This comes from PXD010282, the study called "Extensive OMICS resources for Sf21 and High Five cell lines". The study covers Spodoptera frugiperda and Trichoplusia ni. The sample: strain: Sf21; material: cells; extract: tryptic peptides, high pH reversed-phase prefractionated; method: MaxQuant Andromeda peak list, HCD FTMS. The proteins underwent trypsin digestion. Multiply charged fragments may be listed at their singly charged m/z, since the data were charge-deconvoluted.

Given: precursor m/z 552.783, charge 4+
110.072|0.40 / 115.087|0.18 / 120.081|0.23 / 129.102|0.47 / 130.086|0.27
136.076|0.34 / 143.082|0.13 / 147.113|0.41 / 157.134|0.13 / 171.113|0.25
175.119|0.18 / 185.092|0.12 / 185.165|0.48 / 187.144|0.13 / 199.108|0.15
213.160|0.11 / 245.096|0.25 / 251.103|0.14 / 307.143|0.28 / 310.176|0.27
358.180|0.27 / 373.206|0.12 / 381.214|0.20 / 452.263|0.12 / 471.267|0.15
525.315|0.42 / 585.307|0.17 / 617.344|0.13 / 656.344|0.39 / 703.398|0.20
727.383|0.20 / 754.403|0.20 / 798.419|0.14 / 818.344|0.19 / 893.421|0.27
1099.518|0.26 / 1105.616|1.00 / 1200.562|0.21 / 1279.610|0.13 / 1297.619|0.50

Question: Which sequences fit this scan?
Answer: AAPM[+15.9949]LLNALPTTEDHHVAYK
Posterior probability: 99%

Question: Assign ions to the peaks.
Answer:
| m/z | ion |
|---|---|
| 147.113 | y1 |
| 310.176 | y2 |
| 381.214 | y3 |
| 617.344 | y5 |
| 754.403 | y6 |
| 1099.518 | y9 |
| 1200.562 | y10 |
| 1297.619 | y11 |
| 143.082 | b2 |
| 727.383 | b7 |
| 798.419 | b8 |
| 129.102 | y1-18 |
| 130.086 | y1-17 |
| 1279.610 | y11-18 |
| 115.087 | a2 |
| 358.180 | PM[+15.9949]L internal |
| 471.267 | PM[+15.9949]LL internal |
| 585.307 | PM[+15.9949]LLN internal |
| 656.344 | PM[+15.9949]LLNA internal |
| 110.072 | H immonium |
| 136.076 | Y immonium |

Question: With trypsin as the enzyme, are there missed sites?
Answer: There are none.

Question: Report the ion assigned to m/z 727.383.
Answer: The peak at m/z 727.383 belongs to b7, i.e. the first 7 residues (AAPMLLN), charge 1+.

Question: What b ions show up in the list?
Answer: b2, b7 and b8.

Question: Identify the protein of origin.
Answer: GTPase-GDP dissociation stimulator vimar (LOC118282475, A0A2H1VCX0, Spodoptera frugiperda), residues 427 to 446.